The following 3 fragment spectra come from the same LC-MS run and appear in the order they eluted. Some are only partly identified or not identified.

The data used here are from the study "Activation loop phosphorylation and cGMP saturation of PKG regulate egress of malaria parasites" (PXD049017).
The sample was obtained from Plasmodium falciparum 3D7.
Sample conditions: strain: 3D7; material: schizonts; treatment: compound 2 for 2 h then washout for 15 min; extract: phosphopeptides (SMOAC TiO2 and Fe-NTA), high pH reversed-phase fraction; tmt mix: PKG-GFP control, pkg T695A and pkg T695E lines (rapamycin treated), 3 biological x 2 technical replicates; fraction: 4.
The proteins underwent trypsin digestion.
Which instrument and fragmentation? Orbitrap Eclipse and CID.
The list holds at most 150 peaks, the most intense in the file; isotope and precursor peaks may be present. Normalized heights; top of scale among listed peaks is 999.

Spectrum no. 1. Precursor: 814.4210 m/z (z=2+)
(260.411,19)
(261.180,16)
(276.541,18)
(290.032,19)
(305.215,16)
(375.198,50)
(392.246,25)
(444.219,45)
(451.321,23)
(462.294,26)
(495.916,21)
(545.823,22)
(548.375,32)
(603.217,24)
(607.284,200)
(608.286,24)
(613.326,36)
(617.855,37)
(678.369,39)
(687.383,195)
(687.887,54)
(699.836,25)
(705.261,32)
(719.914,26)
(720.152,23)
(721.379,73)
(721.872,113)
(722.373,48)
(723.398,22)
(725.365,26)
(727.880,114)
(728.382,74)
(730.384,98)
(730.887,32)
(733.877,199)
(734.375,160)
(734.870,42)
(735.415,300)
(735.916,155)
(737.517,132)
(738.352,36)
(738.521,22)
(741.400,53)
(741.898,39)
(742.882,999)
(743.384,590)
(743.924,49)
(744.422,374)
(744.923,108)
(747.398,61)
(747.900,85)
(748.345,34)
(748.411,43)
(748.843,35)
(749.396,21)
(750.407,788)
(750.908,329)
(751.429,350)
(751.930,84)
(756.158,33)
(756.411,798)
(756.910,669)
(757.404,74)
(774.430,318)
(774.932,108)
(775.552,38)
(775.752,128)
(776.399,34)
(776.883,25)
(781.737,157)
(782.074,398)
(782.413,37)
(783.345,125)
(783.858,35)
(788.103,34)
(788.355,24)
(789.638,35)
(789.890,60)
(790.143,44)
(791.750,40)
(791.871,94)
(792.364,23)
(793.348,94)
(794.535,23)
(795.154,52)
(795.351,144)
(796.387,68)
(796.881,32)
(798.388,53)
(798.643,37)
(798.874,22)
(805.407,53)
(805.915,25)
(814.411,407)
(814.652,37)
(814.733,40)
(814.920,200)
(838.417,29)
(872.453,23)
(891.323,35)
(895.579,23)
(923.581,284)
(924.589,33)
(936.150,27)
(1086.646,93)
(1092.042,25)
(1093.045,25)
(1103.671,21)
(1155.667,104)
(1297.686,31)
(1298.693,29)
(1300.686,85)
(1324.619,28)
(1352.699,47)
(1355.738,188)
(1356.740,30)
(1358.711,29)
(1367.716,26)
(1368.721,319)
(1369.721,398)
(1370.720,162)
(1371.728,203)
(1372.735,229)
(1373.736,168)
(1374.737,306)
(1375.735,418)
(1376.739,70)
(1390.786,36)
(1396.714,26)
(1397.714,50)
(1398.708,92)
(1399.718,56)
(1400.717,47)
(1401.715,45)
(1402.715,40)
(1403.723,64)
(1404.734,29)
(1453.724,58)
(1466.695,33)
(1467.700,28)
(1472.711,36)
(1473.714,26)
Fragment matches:
  375.198 y3
  705.261 y5
  891.323 y7
  737.517 b1
  794.535 b2
  923.581 b3
  1086.646 b4
  1453.724 b7
  444.219 y4-H3PO4
  607.284 y5-H3PO4
  793.348 y7-H3PO4
  1155.667 b5-H3PO4
  1355.738 b7-H3PO4
  895.579 a3
  305.215 whole tag
  608.286 y5-H3PO4 isotope
  738.521 b1 isotope
  924.589 b3 isotope
  1356.740 b7-H3PO4 isotope
Best candidate: (tmtpro)-K(tmtpro)GEYS(ph)AER, 0.90
PTMs: a TMTpro tag on the N-terminus, a TMTpro tag on K1 and phosphorylation on S5
Elemental formula: C55[13C]14H113N14[15N]4O24P
Calculated mass: 1626.8264 Da
Precursor error: +0.7 ppm
Backbone bonds with an ion: 6 of 7
Neutral mass: 1626.827 Da

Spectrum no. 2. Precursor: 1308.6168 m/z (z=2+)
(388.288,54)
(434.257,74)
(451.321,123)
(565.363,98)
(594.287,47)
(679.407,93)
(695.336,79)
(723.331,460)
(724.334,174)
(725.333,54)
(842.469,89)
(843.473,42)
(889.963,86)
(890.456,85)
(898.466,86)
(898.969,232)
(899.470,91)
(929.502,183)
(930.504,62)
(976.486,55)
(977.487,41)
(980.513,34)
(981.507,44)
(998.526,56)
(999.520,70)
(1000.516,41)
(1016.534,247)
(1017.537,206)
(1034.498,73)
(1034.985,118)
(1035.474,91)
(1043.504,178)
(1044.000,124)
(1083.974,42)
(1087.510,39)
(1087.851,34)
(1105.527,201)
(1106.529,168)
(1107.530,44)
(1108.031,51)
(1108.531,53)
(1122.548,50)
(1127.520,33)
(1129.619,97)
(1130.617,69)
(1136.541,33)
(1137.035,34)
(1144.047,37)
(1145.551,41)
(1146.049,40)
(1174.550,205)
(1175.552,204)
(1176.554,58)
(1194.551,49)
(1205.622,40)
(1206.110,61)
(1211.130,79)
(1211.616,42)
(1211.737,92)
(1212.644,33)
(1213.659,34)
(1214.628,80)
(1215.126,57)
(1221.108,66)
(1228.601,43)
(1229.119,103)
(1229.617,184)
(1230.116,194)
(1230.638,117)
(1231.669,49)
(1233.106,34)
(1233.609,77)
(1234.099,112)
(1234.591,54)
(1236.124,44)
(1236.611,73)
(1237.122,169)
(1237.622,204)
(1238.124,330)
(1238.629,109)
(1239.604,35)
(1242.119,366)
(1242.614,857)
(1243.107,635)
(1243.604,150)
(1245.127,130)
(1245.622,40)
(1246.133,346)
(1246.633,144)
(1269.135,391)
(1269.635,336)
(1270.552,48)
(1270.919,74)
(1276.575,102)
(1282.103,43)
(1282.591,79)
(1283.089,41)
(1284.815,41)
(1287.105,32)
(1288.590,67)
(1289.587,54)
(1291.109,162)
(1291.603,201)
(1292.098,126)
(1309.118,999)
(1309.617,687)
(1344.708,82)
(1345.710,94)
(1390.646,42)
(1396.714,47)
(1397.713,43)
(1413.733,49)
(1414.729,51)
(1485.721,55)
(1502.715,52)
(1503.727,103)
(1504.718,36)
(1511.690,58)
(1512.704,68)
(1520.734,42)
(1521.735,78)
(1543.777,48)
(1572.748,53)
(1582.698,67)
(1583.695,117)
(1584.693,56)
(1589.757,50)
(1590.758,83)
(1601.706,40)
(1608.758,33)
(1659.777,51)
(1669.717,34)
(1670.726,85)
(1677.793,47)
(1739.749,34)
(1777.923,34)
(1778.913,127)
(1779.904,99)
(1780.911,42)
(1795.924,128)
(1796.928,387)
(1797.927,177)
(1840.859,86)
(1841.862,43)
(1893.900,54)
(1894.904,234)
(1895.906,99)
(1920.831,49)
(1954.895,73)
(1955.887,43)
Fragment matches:
  451.321 y1
  565.363 y2
  679.407 y3
  842.469 y4
  929.502 y5
  1016.534 y6
  1129.619 y7
  1344.708 y9
  1893.900 y13
  434.257 b1
  594.287 b2
  723.331 b3
  976.486 b5
  1105.527 b6
  998.526 y6-H2O
  1212.644 y8-H2O
  1413.733 y10-H3PO4
  1795.924 y13-H3PO4
  898.466 y13-H3PO4++
  1087.510 b6-H2O
  1174.550 b7-H3PO4
  1288.590 b8-H3PO4
  1502.715 b10-H3PO4
  1582.698 b10-H2O
  1589.757 b11-H3PO4
  1669.717 b11-H2O
  695.336 a3
  724.334 b3 isotope
  725.333 b3 2nd isotope
  843.473 y4 isotope
  930.504 y5 isotope
  977.487 b5 isotope
  999.520 y6-H2O isotope
  1000.516 y6-H2O 2nd isotope
  1017.537 y6 isotope
  1106.529 b6 isotope
  1107.530 b6 2nd isotope
  1108.531 b6 3rd isotope
  1130.617 y7 isotope
  1175.552 b7-H3PO4 isotope
  1176.554 b7-H3PO4 2nd isotope
  1289.587 b8-H3PO4 isotope
  1345.710 y9 isotope
  1414.729 y10-H3PO4 isotope
  1583.695 b10-H2O isotope
  1584.693 b10-H2O 2nd isotope
  1590.758 b11-H3PO4 isotope
Best candidate: (tmtpro)-EC(cam)EPRES(ph)NTLSSYNNK(tmtpro), 0.90 or (tmtpro)-EC(cam)EPRESNT(ph)LSSYNNK(tmtpro), 0.05
PTMs: a TMTpro tag on the N-terminus, carbamidomethylation on C2, phosphorylation on S7 and a TMTpro tag on K16
Elemental formula: C93[13C]14H173N26[15N]4O41PS
Calculated mass: 2615.2184 Da
Precursor error: +0.3 ppm
Backbone bonds with an ion: 13 of 15
Neutral mass: 2615.219 Da

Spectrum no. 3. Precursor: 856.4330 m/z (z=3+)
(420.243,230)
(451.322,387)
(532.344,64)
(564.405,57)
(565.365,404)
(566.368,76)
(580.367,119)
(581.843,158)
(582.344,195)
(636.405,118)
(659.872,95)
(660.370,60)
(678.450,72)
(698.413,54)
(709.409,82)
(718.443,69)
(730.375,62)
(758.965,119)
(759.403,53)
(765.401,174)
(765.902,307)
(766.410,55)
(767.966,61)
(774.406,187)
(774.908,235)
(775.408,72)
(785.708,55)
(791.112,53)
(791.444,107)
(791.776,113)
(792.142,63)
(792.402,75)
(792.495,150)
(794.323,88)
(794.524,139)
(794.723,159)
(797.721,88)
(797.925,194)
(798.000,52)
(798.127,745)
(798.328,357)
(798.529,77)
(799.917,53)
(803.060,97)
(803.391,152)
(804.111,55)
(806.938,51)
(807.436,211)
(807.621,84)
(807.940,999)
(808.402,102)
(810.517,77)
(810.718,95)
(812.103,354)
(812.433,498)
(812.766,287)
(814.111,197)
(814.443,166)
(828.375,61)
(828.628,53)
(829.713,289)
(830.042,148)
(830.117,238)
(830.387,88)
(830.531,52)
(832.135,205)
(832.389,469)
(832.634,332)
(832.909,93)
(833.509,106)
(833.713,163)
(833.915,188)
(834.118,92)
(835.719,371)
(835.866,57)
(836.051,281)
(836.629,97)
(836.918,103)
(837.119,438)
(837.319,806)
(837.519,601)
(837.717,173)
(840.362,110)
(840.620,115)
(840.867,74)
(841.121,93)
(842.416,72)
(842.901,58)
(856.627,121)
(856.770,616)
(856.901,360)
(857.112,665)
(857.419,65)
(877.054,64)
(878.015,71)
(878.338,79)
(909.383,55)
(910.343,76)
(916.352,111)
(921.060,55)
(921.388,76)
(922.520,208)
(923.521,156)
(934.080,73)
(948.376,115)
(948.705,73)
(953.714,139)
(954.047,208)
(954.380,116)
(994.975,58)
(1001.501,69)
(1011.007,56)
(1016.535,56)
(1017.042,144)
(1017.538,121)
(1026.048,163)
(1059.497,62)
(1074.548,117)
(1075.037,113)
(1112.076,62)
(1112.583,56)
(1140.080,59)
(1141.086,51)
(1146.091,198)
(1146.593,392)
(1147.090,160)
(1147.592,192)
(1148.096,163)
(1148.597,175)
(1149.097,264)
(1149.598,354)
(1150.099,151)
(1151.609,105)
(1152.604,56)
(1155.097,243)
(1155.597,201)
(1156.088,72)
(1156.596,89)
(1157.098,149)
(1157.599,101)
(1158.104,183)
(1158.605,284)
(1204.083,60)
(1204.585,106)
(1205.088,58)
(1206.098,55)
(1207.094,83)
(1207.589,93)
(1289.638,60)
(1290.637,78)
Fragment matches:
  451.322 y1
  580.367 y2
  709.409 y3
  922.520 y5
  420.243 b1
  730.375 b3
  581.843 b4++
  659.872 b6-H3PO4++
  774.406 b8-H3PO4++
  582.344 b4++ isotope
  660.370 b6-H3PO4++ isotope
  774.908 b8-H3PO4++ isotope
  775.408 b8-H3PO4++ 2nd isotope
  923.521 y5 isotope
Best candidate: (tmtpro)-DYFK(tmtpro)SS(ph)NDVNEEK(tmtpro), 0.60 or (tmtpro)-DYFK(tmtpro)S(ph)SNDVNEEK(tmtpro), 0.30
Neutral mass: 2566.277 Da